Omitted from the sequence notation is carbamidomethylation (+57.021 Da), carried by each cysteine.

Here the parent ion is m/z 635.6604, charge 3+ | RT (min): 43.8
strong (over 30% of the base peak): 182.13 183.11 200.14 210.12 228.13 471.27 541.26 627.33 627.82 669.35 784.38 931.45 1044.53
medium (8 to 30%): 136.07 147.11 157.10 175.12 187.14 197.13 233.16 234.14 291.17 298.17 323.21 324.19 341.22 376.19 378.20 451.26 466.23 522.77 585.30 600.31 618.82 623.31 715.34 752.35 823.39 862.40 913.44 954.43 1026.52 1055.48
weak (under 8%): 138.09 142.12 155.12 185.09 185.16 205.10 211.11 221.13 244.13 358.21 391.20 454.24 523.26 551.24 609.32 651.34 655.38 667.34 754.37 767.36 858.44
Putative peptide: QVKAEVISSTFDEPAQR
Assignment confidence: strong, 90%
Could also be: n/a
Modifications: none | Chemical formula: C82H133N23O29 | Backbone bonds with an ion: 7 of 16 | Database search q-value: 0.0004 | Source protein: Transcription termination factor Rho (rho, A0A0K2G8R5)
Marked peaks: 175.12 -> y1 | 200.14 -> a2 | 210.12 -> b2-H2O | 211.11 -> b2-NH3 | 228.13 -> b2 | 454.24 -> y4-NH3 | 471.27 -> y4 | 600.31 -> y5 | 655.38 -> b6 | 715.34 -> y6 | 862.40 -> y7
Probably mixed in: LTTMAEGDIYR (2+, m/z 635.31): 451.26 -> y3 | 623.31 -> y5 | 752.35 -> y6 | 823.39 -> y7 | 954.43 -> y8 | 1055.48 -> y9

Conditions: Species of origin: Nitrospira moscoviensis. The peptides come from proteins digested with trypsin. The instrument was Q Exactive.